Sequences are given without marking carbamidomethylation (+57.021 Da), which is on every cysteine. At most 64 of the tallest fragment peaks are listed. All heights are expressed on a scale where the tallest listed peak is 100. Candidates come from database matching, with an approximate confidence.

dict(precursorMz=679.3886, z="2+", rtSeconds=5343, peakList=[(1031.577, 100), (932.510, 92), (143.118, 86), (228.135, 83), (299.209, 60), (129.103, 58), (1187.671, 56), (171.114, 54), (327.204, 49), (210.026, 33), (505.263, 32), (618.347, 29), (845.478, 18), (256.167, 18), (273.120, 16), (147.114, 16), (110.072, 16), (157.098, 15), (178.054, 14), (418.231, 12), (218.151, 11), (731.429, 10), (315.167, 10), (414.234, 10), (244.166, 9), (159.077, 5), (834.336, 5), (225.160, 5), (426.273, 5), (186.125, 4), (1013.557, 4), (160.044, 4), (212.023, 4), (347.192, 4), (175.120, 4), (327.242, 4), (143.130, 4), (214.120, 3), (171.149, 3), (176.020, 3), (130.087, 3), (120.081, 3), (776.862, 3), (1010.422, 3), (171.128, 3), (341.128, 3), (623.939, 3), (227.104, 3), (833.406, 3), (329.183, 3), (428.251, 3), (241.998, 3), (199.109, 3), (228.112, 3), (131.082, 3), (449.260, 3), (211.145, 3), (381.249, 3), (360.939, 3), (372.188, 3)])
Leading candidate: AVGVVSNLLSAEAK
Estimated confidence: high
Elemental formula: C59H104N16O20 | Theoretical neutral mass: 1356.7613 Da | Mass error: +1.0 ppm | Residues whose order the peaks leave open: A1-V2
Fragment ions:
m/z 147.114: y1
m/z 218.151: y2
m/z 347.192: y3
m/z 418.231: y4
m/z 505.263: y5
m/z 618.347: y6
m/z 731.429: y7
m/z 845.478: y8
m/z 932.510: y9
m/z 1031.577: y10
m/z 1187.671: y12
m/z 171.114: b2
m/z 228.135: b3
m/z 327.204: b4
m/z 426.273: b5
m/z 129.103: y1-H2O
m/z 130.087: y1-NH3
m/z 329.183: y3-H2O
m/z 414.234: y8-H2O++
m/z 143.118: a2
m/z 299.209: a4
m/z 131.082: SA-CO internal
m/z 157.098: VG internal
m/z 159.077: SA internal
m/z 256.167: VGV internal
m/z 315.167: SNL internal
m/z 428.251: SNLL internal

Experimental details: Enzymatic digestion was performed using trypsin. The spectra were recorded on Q Exactive.